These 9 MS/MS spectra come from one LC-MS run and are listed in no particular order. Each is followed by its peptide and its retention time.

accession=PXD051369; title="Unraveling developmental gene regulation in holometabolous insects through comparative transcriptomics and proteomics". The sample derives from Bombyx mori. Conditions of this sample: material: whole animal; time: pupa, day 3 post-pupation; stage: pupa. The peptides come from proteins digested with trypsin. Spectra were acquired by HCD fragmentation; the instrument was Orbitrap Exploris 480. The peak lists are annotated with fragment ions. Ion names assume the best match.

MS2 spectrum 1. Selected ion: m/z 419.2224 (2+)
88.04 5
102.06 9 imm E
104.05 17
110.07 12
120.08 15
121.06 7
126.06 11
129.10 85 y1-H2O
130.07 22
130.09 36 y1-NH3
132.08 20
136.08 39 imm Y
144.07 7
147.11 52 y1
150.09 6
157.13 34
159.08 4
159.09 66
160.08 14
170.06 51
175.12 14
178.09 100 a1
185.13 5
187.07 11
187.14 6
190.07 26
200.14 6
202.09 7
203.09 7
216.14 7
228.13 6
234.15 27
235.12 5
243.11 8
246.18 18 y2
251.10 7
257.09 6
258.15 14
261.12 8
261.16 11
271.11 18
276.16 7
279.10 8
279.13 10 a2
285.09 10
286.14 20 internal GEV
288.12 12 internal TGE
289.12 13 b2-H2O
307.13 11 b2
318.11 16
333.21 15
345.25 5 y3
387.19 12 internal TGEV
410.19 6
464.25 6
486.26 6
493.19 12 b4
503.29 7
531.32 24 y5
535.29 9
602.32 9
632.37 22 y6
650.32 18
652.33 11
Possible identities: {"(+42.01)-YTGEVVK": 0.90}
tR = 47.8 min

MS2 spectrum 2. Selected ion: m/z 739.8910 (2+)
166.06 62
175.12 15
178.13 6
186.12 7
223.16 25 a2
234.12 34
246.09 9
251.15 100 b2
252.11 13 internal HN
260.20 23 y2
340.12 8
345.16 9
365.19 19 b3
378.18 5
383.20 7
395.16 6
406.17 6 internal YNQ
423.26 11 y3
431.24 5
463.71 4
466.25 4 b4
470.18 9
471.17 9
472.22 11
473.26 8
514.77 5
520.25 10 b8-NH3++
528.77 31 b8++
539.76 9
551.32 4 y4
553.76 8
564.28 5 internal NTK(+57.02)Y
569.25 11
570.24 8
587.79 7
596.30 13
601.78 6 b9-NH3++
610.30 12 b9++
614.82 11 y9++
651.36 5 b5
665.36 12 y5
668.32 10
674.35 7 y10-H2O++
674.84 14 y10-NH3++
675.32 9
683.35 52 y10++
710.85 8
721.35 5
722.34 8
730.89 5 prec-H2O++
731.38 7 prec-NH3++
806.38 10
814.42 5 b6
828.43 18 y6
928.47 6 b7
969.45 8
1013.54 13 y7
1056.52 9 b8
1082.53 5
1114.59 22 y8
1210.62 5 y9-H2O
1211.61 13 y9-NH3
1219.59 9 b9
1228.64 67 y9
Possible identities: {"IHNTK(+57.02)YNQYLK": 0.90}
tR = 33.8 min

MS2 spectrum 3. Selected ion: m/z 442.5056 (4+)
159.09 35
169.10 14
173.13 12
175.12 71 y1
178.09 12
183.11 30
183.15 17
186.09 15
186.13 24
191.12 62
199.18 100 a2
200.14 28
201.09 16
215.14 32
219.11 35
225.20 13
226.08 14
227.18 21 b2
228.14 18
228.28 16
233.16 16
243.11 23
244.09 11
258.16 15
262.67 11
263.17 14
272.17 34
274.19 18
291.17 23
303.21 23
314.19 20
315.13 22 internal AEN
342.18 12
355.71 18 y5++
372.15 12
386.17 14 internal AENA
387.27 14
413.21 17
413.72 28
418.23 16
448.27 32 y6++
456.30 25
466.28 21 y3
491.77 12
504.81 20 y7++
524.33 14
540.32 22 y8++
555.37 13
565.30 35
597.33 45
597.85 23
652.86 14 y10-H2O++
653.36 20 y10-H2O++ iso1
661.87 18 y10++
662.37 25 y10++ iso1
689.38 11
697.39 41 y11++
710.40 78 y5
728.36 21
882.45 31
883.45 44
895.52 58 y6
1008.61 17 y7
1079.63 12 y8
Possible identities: {"LIFAENAIK(+57.02)LMYKR": 0.90}
tR = 90.9 min

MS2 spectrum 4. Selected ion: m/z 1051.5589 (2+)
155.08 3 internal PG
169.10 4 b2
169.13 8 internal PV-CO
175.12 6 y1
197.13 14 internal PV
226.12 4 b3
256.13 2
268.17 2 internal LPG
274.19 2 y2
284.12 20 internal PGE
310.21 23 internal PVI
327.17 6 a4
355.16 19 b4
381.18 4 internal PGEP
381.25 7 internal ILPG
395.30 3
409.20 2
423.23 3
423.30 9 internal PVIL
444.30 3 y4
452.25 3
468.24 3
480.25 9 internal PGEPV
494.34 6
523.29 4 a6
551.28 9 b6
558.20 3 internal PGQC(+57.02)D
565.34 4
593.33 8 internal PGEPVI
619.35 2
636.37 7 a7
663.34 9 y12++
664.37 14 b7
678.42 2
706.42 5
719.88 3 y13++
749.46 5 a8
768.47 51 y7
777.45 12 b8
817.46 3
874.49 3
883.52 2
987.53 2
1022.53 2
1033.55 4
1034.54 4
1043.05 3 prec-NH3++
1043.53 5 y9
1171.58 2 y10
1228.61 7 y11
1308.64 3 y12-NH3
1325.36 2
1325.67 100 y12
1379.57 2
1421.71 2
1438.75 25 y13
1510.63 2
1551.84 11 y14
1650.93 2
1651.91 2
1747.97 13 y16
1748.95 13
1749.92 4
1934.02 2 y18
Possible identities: {"APGEPVILPGQC(+57.02)DPNIAVVR": 0.99}
tR = 93.8 min

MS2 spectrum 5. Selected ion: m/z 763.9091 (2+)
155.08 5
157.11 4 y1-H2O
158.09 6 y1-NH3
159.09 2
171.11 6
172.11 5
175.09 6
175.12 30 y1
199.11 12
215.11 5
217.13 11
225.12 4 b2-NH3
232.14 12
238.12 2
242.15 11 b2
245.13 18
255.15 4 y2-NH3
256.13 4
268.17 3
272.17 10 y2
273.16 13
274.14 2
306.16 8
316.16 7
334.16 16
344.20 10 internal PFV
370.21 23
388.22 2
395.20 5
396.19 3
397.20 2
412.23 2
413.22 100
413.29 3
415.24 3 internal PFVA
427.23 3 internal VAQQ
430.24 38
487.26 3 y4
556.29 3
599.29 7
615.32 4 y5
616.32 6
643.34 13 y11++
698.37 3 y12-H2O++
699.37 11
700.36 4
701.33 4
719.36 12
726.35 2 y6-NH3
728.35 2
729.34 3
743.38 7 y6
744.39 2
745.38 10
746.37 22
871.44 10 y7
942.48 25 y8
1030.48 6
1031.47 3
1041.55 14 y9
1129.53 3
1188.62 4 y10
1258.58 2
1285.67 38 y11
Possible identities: {"LQPFVAQQQSQPR": 0.99}
tR = 55.8 min

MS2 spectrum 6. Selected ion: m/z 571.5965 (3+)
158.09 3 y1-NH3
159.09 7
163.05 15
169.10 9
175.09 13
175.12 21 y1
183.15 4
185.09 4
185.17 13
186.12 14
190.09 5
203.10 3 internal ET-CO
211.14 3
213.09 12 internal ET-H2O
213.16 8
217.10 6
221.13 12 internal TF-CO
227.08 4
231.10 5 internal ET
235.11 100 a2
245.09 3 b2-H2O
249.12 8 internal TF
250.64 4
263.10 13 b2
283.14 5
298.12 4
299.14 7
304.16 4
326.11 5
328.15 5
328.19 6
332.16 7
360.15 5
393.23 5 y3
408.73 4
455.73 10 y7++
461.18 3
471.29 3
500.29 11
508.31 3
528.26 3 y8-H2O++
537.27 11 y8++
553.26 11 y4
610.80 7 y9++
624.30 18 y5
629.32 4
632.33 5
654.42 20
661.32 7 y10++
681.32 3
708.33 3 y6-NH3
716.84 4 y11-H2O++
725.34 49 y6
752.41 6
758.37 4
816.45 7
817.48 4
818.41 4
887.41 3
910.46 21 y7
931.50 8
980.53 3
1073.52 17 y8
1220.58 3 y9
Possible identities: {"DFETFYK(+57.02)TAC(+57.02)FAR": 0.90}
tR = 86.6 min

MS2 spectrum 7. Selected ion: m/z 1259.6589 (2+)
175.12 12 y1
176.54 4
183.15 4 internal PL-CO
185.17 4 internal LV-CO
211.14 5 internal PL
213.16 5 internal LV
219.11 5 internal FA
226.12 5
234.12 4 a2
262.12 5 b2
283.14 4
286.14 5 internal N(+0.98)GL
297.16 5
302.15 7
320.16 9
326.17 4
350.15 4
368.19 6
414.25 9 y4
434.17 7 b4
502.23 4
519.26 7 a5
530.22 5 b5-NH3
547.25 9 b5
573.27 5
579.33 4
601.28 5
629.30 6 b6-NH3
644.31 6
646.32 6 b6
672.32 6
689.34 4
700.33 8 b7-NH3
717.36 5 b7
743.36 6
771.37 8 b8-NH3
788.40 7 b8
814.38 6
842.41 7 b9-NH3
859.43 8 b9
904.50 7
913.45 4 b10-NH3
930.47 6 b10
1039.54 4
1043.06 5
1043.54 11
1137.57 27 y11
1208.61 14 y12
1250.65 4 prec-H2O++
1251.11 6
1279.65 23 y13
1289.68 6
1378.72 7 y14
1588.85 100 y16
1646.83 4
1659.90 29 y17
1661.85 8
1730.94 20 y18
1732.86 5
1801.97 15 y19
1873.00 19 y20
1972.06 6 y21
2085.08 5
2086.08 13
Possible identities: {"NFN(+0.98)GLVAAAAPLVAAPASYSFAPAAR": 0.98}
tR = 114.0 min

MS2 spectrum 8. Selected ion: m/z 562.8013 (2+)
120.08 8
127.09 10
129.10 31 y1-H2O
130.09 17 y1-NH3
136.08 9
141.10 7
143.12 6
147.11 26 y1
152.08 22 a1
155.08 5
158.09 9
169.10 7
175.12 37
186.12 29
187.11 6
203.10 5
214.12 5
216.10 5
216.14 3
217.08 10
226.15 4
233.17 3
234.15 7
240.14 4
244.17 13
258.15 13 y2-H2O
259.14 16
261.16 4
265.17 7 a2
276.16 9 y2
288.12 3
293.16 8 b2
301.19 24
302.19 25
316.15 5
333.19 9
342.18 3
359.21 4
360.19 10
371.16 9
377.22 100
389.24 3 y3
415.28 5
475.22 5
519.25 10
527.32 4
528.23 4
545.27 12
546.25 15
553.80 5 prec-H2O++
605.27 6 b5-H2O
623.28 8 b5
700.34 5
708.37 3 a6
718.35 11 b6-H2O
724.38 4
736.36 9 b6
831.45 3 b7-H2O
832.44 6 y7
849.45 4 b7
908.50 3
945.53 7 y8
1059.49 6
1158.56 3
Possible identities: {"(+42.01)-HLENSLIEK": 0.90}
tR = 54.1 min

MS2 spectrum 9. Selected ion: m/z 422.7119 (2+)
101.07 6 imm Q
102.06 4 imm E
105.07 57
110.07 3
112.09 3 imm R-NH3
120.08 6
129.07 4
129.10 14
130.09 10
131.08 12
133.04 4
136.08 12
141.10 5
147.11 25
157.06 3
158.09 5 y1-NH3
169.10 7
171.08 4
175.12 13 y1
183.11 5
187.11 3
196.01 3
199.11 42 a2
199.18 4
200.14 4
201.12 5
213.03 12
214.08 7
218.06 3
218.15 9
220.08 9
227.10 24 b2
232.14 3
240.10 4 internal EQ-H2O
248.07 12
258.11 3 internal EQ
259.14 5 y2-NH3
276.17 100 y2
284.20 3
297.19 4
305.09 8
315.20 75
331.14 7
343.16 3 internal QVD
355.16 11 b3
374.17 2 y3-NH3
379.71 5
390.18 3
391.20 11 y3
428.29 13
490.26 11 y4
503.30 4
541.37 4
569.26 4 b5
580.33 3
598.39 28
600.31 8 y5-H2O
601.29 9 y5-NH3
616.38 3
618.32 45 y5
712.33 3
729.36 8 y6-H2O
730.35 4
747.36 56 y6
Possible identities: {"PEQVDTR": 0.99}
tR = 47.3 min